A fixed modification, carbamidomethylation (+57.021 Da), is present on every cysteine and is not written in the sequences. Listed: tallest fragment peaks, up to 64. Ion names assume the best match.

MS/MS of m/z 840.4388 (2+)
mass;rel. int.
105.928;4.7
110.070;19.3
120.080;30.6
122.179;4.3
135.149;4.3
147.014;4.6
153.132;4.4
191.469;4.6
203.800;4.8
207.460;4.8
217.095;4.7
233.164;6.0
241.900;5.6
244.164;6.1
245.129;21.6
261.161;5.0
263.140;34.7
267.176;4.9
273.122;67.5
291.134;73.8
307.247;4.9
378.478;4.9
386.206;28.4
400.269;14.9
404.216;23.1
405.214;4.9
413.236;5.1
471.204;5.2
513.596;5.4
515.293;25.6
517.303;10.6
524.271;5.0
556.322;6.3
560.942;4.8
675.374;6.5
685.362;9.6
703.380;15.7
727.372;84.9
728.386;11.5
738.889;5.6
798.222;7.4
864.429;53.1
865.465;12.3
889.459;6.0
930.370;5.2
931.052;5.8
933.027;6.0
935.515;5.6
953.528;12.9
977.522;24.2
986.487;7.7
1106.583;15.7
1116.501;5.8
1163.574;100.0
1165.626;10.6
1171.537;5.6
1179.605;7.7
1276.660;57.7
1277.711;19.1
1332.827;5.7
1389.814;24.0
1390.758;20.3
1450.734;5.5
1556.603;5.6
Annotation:
244.164  y2 +PK
400.269  y3 +R
515.293  y4 +D
727.372  y6 +PD
864.429  y7 +H
977.522  y8 +L
1163.574  y10 +GE
1276.660  y11 +I
291.134  b2 +(+42.01)-TF
404.216  b3 +I
517.303  b4 +I
703.380  b6 +GE
953.528  b8 +LH
273.122  b2-H2O
386.206  b3-H2O
556.322  b5-H2O
685.362  b6-H2O
935.515  b8-H2O
263.140  a2
675.374  a6
233.164  internal FI-CO
261.161  internal FI
413.236  internal IIGE
110.070  imm(H)
120.080  imm(F)
Candidates, best first:
- (+42.01)-TFIIGELHPDDRPK [very high, 99%]
Modified residues: acetylation on the N-terminus | Chemical formula: C76H118N20O23 | Mass error: -2.9 ppm | Explained intensity: 71% | Bond coverage: 9 of 13 | From protein: Cytochrome b5 (CYB5A, P00167) | Taxon: Homo sapiens

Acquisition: Sampled organism(s): Homo sapiens. For digestion, trypsin was used. Peptide fragmentation: HCD.